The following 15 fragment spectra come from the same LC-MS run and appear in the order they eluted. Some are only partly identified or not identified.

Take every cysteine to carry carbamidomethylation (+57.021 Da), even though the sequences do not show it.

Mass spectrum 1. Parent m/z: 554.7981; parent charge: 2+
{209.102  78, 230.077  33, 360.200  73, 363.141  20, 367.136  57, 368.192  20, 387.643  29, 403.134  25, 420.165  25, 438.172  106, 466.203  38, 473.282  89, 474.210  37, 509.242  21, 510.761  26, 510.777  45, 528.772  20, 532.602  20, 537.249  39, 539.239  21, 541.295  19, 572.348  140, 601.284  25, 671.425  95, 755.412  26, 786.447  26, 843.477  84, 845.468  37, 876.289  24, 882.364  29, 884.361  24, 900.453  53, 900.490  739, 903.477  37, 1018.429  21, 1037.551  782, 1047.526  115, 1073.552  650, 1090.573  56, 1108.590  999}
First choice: AHGGDVVLANR (near certain, 99%)
Ion assignments: 209.102: b2; 230.077: internal GGD; 360.200: y3; 367.136: internal HGGD; 420.165: b5-H2O; 438.172: b5; 473.282: y4; 510.761: y10-NH3^2; 537.249: b6; 572.348: y5; 671.425: y6; 786.447: y7; 843.477: y8; 900.490: y9; 1037.551: y10; 1108.590: p

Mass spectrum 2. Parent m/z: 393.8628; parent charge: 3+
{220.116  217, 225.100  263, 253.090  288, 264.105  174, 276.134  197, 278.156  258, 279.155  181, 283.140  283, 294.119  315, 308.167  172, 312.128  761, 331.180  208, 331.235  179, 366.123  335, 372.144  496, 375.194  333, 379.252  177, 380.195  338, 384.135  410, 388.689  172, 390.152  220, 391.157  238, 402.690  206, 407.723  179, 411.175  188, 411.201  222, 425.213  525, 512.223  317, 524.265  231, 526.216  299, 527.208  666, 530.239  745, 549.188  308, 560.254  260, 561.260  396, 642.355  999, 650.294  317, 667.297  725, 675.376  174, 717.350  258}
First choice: WGVAVHHDMK (very likely, 90%)
Ion assignments: 278.156: y2; 512.223: y4-H2O; 530.239: y4; 667.297: y5

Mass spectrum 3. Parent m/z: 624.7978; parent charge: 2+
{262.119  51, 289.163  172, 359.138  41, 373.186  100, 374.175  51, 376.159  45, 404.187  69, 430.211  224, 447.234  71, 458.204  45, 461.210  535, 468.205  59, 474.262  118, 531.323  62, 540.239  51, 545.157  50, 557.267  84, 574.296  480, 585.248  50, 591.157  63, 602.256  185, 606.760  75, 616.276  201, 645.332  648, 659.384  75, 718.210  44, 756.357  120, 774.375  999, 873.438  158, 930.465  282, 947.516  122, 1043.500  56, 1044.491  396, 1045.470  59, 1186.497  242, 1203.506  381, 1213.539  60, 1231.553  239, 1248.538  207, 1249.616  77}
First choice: GFNGVEALGDNR (very likely, 90%)
Ion assignments: 262.119: internal FN; 289.163: y2; 359.138: b4-NH3; 376.159: b4; 404.187: y3; 458.204: b5-NH3; 461.210: y4; 557.267: y5-NH3; 574.296: y5; 645.332: y6; 756.357: y7-H2O; 774.375: y7; 873.438: y8; 930.465: y9

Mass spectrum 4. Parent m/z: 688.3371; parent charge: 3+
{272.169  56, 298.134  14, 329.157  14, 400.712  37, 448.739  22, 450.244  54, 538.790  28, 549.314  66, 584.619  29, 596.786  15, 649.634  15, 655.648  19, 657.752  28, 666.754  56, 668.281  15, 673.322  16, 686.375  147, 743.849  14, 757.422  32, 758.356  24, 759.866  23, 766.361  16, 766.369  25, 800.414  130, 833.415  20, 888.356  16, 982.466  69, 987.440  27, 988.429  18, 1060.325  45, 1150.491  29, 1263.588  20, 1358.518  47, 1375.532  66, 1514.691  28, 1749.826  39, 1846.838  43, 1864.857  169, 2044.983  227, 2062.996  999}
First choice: VVDSERDGEYINHVFQR (near certain, 99%)
Ion assignments: 329.157: internal RDG; 400.712: y6^2; 448.739: y7-NH3^2; 450.244: y3; 538.790: y8^2; 549.314: y4; 686.375: y5; 800.414: y6; 982.466: y16^2; 987.440: b9; 1150.491: b10; 1263.588: b11; 1514.691: b13; 1749.826: y14; 1846.838: y15-H2O; 1864.857: y15; 2062.996: p

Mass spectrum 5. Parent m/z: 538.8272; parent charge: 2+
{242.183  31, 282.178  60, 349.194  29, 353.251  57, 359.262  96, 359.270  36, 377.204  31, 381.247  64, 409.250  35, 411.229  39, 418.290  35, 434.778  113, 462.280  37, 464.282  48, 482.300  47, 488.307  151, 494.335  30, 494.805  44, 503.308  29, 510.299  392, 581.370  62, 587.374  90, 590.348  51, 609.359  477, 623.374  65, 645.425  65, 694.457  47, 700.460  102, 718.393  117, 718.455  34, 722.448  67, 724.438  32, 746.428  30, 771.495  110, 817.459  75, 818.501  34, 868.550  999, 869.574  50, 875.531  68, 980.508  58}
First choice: LRFATEVIK (very likely, 90%)
Ion assignments: 359.262: y3; 488.307: b4; 718.393: b6; 817.459: b7

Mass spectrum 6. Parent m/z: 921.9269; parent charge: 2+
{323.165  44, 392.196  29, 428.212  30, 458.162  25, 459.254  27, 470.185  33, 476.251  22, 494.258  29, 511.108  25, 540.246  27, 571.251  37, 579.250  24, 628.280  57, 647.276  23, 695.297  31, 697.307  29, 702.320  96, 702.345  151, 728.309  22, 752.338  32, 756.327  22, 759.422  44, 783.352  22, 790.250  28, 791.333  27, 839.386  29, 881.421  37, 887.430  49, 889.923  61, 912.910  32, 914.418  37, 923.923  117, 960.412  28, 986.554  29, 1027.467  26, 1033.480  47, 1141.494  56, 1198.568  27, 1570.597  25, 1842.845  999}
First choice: GPSVM[Oxidation]SAYFANPEETAR (very likely, 90%)
Ion assignments: 476.251: y4; 628.280: b7-H2O; 702.345: y6; 791.333: b8-H2O; 887.430: y8; 889.923: p-CH4SO^2; 912.910: p-H2O^2; 1027.467: b10; 1141.494: b11; 1842.845: p

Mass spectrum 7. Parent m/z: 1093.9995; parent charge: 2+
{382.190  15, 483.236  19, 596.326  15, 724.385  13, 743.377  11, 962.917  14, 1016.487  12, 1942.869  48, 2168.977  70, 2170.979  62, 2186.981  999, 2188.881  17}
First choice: LMHTLQTACDTGDYELYR (very likely, 90%)
Ion assignments: 382.190: b3; 483.236: b4; 596.326: b5; 724.385: b6; 743.377: y5; 1942.869: y16; 2186.981: p

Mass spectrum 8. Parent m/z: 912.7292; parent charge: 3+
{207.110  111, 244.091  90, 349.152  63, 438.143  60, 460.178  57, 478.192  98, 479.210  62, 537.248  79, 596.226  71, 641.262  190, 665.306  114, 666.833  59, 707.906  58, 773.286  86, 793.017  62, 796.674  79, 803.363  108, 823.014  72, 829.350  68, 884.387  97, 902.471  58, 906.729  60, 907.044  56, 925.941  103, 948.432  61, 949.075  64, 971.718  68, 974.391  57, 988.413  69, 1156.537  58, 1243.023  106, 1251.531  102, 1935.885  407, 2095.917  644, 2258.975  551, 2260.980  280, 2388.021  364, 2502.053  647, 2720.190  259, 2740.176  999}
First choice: SFNEYCSFVASDKGHDESQEMLR (very likely, 90%)
Ion assignments: 207.110: a2; 244.091: internal NE; 349.152: b3; 460.178: b4-H2O; 478.192: b4; 641.262: b5; 665.306: y11^2; 796.674: y20^3; 906.729: p-H2O^3; 907.044: p-NH3^3; 1243.023: y21-NH3^2; 1251.531: y21^2; 1935.885: y17; 2095.917: y18; 2258.975: y19; 2388.021: y20; 2502.053: y21

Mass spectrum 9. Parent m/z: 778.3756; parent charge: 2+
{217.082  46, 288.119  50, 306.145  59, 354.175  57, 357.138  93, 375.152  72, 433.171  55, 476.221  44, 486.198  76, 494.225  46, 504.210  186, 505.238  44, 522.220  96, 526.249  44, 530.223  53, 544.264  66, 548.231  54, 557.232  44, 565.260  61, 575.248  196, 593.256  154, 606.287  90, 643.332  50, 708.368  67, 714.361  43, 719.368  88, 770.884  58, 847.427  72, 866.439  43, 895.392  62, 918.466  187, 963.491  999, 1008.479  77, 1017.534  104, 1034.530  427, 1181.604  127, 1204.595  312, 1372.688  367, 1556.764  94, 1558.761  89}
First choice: TDASFAPSASAEFVR (near certain, 99%)
Ion assignments: 217.082: b2; 288.119: b3; 306.145: internal ASF; 357.138: b4-H2O; 375.152: b4; 494.225: a5; 504.210: b5-H2O; 522.220: b5; 565.260: a6; 575.248: b6-H2O; 593.256: b6; 708.368: y6; 866.439: y8; 963.491: y9; 1034.530: y10; 1181.604: y11

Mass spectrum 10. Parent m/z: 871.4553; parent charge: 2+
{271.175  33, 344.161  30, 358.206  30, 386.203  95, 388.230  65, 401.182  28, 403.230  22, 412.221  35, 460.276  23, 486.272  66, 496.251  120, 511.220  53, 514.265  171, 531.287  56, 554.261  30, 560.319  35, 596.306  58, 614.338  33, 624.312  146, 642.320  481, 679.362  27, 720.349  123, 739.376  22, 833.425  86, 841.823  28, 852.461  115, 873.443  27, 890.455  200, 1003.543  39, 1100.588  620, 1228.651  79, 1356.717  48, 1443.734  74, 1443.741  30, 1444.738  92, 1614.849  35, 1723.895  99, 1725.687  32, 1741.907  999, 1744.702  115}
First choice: GAGLSGAQPIGLCTAGVGR (near certain, 99%)
Ion assignments: 344.161: internal SGAQ; 386.203: b5; 388.230: y4; 486.272: a7; 496.251: b7-H2O; 514.265: b7; 560.319: y6; 624.312: b8-H2O; 642.320: b8; 720.349: y7; 739.376: b9; 833.425: y8; 852.461: b10; 890.455: y9; 1003.543: y10; 1100.588: y11; 1228.651: y12; 1356.717: y14; 1443.734: y15; 1444.738: y15 M+1; 1741.907: p

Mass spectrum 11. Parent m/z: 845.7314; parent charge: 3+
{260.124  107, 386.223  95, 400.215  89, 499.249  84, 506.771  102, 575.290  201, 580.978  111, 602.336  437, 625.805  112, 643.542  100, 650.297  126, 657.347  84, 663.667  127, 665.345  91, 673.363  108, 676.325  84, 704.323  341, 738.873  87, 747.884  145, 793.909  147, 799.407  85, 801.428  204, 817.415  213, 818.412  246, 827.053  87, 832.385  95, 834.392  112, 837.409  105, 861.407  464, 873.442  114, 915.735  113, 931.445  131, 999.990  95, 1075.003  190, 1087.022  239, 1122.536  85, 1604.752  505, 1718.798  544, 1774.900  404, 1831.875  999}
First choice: EFSPSGVIGGPPCQSFSQANVNQK (very likely, 90%)
Ion assignments: 602.336: y5; 625.805: y11^2; 673.363: y6; 704.323: b7; 799.407: b8-H2O; 801.428: y7; 817.415: b8; 931.445: b10; 1122.536: y10; 1604.752: y14; 1718.798: y16; 1831.875: y17

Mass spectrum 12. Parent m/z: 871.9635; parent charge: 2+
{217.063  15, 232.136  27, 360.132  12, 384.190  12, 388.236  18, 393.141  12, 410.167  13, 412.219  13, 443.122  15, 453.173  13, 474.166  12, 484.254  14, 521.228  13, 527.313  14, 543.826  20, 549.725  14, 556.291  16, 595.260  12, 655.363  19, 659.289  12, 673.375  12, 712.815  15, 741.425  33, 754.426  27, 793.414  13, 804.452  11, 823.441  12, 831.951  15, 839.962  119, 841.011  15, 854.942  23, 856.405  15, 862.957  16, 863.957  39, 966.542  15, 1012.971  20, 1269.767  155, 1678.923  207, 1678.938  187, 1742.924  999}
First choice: M[Oxidation]NPDAITLVVVADGRR (very likely, 90%)
Ion assignments: 410.167: b4-CH4SO; 474.166: b4; 556.291: y5-H2O; 655.363: y6-H2O; 673.375: y6; 741.425: y14^2; 754.426: y7-H2O; 839.962: p-CH4SO^2; 862.957: p-H2O^2; 1269.767: y12; 1742.924: p

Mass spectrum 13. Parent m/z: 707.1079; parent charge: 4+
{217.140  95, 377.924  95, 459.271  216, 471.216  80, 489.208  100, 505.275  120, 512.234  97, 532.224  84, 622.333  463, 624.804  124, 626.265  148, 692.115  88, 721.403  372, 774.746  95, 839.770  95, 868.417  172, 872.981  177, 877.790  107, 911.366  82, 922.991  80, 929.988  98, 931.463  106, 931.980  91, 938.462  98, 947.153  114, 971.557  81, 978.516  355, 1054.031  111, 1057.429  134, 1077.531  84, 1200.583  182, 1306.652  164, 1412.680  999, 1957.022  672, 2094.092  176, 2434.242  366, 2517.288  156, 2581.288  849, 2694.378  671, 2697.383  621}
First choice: MLM[Oxidation]NNLHPDVAERPEELVVYGGIGR (toss-up, 60%) or M[Oxidation]LMNNLHPDVAERPEELVVYGGIGR (long shot, 30%)
Positional isomers that this scan does not fully resolve.
Ion assignments (top candidate): 217.140: a2; 459.271: y5; 512.234: internal PDVAE; 622.333: y6; 721.403: y7; 929.988: y17^2; 978.516: y18^2; 2434.242: y22; 2517.288: y23-CH4SO; 2581.288: y23; 2694.378: y24

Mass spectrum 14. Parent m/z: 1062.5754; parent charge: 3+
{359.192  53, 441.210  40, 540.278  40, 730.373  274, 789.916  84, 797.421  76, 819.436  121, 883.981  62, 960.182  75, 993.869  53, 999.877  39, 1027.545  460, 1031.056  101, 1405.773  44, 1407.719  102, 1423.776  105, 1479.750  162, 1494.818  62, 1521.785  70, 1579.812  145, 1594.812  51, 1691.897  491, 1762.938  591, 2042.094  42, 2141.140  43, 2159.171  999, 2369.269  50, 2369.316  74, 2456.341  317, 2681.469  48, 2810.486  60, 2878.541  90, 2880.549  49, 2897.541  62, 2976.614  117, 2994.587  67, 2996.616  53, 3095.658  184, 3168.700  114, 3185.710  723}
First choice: GIPPKREEEEAATAVIAPSLVPLSPGAGASVTA (very likely, 90%)
Ion assignments: 359.192: y4-H2O; 441.210: internal PGAGAS; 730.373: y9; 789.916: b15^2; 1027.545: y12; 1405.773: y16-H2O; 1423.776: y16; 1479.750: b14; 1494.818: y17; 1691.897: b16; 1762.938: b17; 2042.094: b20-H2O; 2159.171: b21; 2369.316: b23; 2456.341: b24; 2681.469: b27; 2878.541: b30-H2O; 3185.710: p

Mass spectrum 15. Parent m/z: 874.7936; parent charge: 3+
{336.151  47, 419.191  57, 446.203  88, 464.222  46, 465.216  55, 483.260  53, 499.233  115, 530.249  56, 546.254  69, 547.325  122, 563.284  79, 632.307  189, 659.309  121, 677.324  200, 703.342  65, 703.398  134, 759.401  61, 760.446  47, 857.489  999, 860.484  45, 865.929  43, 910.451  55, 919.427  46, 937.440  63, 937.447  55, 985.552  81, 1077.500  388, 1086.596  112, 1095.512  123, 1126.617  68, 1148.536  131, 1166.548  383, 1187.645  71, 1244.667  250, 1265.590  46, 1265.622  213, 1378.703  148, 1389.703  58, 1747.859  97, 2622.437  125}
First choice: QTAYVNPYTGAVLGTTQPGGVMGVIK (near certain, 99%)
Ion assignments: 419.191: internal PYTG; 446.203: b4-H2O; 499.233: internal PGGVMG; 546.254: b5-NH3; 547.325: y5; 563.284: b5; 659.309: b6-H2O; 677.324: b6; 760.446: y8; 857.489: y9; 919.427: b8-H2O; 937.440: b8; 985.552: y10; 1077.500: b10-H2O; 1086.596: y11; 1095.512: b10; 1148.536: b11-H2O; 1166.548: b11; 1187.645: y12; 1244.667: y13; 1265.622: b12; 1378.703: b13; 1747.859: b17-H2O

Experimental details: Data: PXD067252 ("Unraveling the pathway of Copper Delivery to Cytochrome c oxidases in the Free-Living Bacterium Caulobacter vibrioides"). The sample material stems from Caulobacter vibrioides NA1000. The sample: strain: NA1000; material: whole cells. Enzymatic digestion was performed using trypsin. The data come from timsTOF Pro.